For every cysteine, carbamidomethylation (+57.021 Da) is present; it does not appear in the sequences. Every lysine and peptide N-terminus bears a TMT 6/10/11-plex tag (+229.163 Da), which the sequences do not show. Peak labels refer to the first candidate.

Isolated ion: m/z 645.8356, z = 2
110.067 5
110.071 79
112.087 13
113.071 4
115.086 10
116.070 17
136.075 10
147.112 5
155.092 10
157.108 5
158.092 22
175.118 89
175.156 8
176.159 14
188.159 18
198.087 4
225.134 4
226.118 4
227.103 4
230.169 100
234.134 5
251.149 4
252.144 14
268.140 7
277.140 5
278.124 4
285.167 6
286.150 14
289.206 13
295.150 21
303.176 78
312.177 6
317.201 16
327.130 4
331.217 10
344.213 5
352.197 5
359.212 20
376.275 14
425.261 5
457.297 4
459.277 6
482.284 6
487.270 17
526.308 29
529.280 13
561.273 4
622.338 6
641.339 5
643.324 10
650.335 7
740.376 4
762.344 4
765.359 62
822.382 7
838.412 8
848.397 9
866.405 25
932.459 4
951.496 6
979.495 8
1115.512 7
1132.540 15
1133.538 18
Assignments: 230.169 [whole tag]; 175.118 [y1]; 110.071 [Imm-H]; 765.359 [b4]; 526.308 [y4]; 866.405 [b5]; 158.092 [y1-NH3]; 295.150 [y2-NH3]; 359.212 [b1]; 487.270 [b2]; 112.087 [Imm-R-NH3]; 331.217 [a1]; 136.075 [Imm-Y]; 848.397 [b5-H2O]; 838.412 [a5]; 979.495 [b6]; 650.335 [b3]; 459.277 [a2]; 622.338 [a3]; 312.177 [y2]; 951.496 [a6]; 425.261 [y3]; 641.339 [y5]; 157.108 [y1-H2O]; 352.197 [internal-TIH]; 932.459 [y7]; 251.149 [internal-IH]
Best match: EQYDTIHR - near certain
PTMs: only the fixed ones | Chemical formula: C53[13C]4H88N15[15N]O18 | Calculated monoisotopic mass: 1289.6567 Da | Error: -0.0 ppm | Matched intensity: 60% | Backbone bonds with an ion: 7 of 7 | From protein: Pre-mRNA-splicing factor CWC22 homolog (CWC22, Q9HCG8) | Organism: Homo sapiens | Neutral mass: 1289.657 Da | Residues whose order the peaks leave open: none

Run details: Origin (species): Homo sapiens. Sample conditions: strain: KKU-100; material: biliary tract cancer cells; extract: whole proteome. The peptides come from proteins digested with trypsin. MS instrument: Q Exactive.